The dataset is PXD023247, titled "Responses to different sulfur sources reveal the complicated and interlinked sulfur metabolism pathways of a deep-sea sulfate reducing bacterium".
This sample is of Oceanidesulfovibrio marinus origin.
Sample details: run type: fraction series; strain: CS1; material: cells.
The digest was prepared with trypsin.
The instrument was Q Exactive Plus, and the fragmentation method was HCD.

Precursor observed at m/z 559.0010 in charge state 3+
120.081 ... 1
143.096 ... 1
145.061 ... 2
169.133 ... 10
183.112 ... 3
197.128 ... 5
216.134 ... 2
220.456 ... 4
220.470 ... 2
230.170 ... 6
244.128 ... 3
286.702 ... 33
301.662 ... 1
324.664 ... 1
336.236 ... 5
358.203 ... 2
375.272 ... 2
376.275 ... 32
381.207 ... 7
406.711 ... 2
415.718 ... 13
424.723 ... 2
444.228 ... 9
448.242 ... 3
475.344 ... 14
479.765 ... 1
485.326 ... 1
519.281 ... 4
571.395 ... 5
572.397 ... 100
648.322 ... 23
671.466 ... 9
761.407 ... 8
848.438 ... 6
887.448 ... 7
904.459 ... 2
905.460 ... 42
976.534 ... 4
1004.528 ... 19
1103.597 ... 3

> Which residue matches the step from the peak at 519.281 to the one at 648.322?
The interval measures 129.041 and matches glutamate (E), residue mass 129.043.

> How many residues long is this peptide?
Its length is 12 residues.

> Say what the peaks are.
572.397 y3, 905.460 b7, 286.702 y3++, 376.275 y1, 648.322 b4, 1004.528 b8, 475.344 y2, 169.133 int. VP-CO, 671.466 y4, 761.407 b5, 887.448 b7-H2O, 848.438 b6, 230.170 whole tag, 336.236 y4++, 197.128 int. VP, 519.281 b3, 976.534 a8, 1103.597 b9, 244.128 int. SGV, 448.242 b2, 145.061 int. SG

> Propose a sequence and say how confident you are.
[TMT6plex]-SMAELSGVVPVK[TMT6plex]
Assignment confidence: confident

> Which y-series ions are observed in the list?
y1, y2, y3 and y4.